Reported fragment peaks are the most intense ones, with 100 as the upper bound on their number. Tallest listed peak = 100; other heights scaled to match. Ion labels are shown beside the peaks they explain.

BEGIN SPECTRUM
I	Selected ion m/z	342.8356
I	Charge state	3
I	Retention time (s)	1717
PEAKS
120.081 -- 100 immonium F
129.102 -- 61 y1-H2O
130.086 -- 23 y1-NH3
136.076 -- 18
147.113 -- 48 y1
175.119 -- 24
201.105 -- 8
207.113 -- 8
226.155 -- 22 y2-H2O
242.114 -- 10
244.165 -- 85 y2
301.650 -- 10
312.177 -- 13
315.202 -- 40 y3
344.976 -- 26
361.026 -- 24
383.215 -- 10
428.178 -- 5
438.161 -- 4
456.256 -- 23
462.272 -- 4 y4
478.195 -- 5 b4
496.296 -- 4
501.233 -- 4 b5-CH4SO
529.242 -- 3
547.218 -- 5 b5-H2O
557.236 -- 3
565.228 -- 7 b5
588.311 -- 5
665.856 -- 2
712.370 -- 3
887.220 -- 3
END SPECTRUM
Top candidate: M(+15.99)KSDSFAPK
Certainty: 99%
Modifications: oxidation on M1
Monoisotopic mass: 1025.4852 Da
Share of listed intensity explained: 66%
Bond coverage: 5 of 8
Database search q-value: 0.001
From protein: Thyroid hormone receptor-associated protein 3 (THRAP3, Q9Y2W1)
Protein's organism: Homo sapiens
Residues the ladder does not order: M1-D4

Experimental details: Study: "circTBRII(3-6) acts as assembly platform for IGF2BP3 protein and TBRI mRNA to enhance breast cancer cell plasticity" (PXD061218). The sample was taken from Homo sapiens. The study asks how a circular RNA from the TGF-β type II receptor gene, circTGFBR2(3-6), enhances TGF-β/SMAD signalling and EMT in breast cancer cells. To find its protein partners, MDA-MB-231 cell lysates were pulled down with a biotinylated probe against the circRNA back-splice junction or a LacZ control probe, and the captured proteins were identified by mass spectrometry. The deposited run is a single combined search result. Conditions of this sample: strain: MDA-MB-231; material: cell lysate; extract: RNA pull-down with biotinylated antisense probe, on-bead tryptic digest. The sample was digested using trypsin. Data were collected with HCD fragmentation on Orbitrap Exploris 480.